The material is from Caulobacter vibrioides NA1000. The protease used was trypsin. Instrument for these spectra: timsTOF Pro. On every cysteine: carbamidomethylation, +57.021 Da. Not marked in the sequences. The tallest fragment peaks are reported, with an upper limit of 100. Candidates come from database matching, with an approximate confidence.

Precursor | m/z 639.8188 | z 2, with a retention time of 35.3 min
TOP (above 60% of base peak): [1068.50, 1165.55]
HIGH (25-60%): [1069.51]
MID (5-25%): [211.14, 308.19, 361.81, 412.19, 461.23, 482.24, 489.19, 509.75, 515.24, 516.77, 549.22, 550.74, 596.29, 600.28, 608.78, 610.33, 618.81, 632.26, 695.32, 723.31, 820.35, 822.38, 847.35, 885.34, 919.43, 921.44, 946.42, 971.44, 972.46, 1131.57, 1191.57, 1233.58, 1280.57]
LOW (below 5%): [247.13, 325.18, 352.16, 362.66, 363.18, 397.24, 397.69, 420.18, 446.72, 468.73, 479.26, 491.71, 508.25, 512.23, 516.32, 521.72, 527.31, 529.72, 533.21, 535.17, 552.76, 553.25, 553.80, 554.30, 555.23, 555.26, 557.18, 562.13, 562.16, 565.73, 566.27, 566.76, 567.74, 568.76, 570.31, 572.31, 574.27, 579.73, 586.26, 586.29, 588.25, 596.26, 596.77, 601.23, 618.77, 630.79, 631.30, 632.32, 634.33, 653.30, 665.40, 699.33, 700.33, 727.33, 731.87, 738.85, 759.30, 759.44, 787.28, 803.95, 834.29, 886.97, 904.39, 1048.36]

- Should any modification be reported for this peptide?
  No, none to report.

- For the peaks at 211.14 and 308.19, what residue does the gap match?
  Observed 97.05, residue mass 97.05, matched to proline (P).

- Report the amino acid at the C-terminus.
  Glutamate (E).

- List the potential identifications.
  LPPPFEDHVVE
ID confidence: high

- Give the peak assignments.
  - 211.14: b2
- 247.13: y2
- 308.19: b3
- 516.77: b9(2+)
- 574.27: y10-H2O(2+)
- 631.30: p-NH3(2+)
- 727.33: y6
- 971.44: y8
- 1068.50: y9
- 1131.57: b10
- 1165.55: y10

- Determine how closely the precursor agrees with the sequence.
  The calculated m/z is 639.8219, so the error is -4.8 ppm.

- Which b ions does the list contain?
  b2, b3, b9 and b10.

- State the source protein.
  Ribosomal-protein-alanine acetyltransferase (CCNA_00329, A0A0H3C6J1), residues 157 to 167.

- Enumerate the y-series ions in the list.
  y2, y6, y8, y9 and y10.